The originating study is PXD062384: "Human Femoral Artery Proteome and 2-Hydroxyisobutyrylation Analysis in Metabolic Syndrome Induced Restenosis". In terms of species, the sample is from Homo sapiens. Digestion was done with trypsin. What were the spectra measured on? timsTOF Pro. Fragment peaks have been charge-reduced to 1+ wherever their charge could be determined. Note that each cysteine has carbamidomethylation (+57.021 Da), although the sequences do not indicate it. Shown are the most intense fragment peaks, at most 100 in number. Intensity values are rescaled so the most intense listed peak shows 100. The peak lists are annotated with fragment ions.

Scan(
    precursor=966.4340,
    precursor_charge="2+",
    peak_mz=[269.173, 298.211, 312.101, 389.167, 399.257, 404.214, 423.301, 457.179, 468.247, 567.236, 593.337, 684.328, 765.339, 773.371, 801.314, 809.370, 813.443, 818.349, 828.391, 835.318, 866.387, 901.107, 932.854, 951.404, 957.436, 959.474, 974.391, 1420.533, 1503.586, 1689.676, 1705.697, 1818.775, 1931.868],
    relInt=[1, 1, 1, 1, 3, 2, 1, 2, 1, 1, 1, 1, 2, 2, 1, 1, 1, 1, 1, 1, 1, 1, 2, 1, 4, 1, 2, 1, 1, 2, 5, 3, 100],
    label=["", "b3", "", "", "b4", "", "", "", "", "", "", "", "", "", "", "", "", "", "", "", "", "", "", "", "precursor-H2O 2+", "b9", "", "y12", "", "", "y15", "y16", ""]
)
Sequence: LLATLCSAEVCQCAEGK and a sodium ion in place of a proton (+21.982 Da), position not fixed by the fragments (confidence 0.40) / other (confidence 0.60)
Neutral mass: 1930.853 Da